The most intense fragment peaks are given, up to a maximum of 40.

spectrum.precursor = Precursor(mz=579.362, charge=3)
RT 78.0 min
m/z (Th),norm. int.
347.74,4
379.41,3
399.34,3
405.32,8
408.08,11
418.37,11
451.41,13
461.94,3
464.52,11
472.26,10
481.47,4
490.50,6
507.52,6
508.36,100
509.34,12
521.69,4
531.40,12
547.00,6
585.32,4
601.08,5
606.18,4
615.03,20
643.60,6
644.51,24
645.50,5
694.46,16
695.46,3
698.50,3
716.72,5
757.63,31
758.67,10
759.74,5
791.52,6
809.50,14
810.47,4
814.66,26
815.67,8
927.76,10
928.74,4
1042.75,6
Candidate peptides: {"(itraq8)-ILLLGLDN(deam)AGK(itraq8)": "45%", "(itraq8)-ILILGLDN(deam)AGK(itraq8)": "45%"}
Mass alone cannot separate the I and L versions.
Observed mass: 1735.064 Da
Assigned peaks (first sequence):
y4++: 347.74
y5++: 405.32
b5++: 408.08
b1: 418.37
y1: 451.41
y6++: 461.94
b6++: 464.52
y7-H2O++: 481.47
y2: 508.36
y2 isotope: 509.34
b2: 531.40
y8++: 547.00
b9++: 615.03
b10++: 643.60
b3: 644.51
b3 isotope: 645.50
y4: 694.46
y4 isotope: 695.46
b4: 757.63
b4 isotope: 758.67
y5-H2O: 791.52
y5: 809.50
y5 isotope: 810.47
b5: 814.66
b5 isotope: 815.67
b6: 927.76
b6 isotope: 928.74
b7: 1042.75

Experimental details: The sample was prepared from Rattus rattus. Sample conditions: material: INS-1E insulinoma cells; strain: INS-1E. The protein sample was treated with trypsin for digestion. The instrument was LTQ Orbitrap Velos, and the fragmentation method was CID. MS2 resolution: low (0.5 m/z tolerance).